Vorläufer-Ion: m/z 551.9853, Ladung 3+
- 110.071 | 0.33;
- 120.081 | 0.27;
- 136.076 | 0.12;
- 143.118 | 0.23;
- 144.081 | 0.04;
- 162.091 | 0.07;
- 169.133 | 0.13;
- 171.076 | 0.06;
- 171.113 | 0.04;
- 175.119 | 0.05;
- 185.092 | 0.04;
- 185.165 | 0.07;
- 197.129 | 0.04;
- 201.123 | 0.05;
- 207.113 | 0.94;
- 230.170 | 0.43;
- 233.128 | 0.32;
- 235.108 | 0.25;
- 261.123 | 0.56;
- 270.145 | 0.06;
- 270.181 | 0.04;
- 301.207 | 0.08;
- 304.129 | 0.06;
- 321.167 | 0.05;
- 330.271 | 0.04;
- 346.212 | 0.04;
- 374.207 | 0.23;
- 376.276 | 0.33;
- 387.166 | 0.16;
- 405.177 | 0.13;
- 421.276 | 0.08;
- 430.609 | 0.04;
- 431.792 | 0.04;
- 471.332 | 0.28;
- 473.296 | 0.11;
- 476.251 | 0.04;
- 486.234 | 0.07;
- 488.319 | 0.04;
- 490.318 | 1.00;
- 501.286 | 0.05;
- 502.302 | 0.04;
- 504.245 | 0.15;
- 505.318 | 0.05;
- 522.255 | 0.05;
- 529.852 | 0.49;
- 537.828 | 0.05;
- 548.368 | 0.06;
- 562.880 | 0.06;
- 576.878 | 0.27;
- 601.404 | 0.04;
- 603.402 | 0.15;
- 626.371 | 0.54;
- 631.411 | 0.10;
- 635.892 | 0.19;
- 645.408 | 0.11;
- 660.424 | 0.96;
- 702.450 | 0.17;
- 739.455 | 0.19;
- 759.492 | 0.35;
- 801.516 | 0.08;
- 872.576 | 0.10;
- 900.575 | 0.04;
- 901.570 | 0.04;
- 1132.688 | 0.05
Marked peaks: 376.276 y_1 | 490.318 y_2 | 603.402 y_3 | 660.424 y_4 | 759.492 y_5 | 872.576 y_6 | 1132.688 y_8 | 235.108 b_2 | 522.255 b_5 | 473.296 y_2-NH3 | 304.129 b_3-H2O | 405.177 b_4-H2O | 504.245 b_5-H2O | 207.113 a_2 | 143.118 internal GI-CO | 169.133 internal VP-CO | 171.113 internal GI | 197.129 internal VP | 201.123 internal TV | 233.128 internal PY-CO | 261.123 internal PY | 270.181 internal IVG | 374.207 internal PYI | 120.081 imm. F | 136.076 imm. Y | 230.170 whole tag
Peptide call: SFSTVPYIVGINK[TMT6plex] (99%)
Molecular formula: C75[13C]4H125N16[15N]O21; Error: +0.0 ppm; Protein: Carboxylesterase 1D (Ces1d, Q8VCT4); Location: 339-351; Protein's organism: Mus musculus; Observed mass: 1652.934 Da; Order taken from the database: S1-F2, S3-V5, P6-Y7

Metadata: Sample origin: Mus musculus. Conditions of this sample: strain: C57BL/6N; sex: male and female mixed in TMT set. Proteins were digested with trypsin. These are HCD spectra acquired on Orbitrap Exploris 240.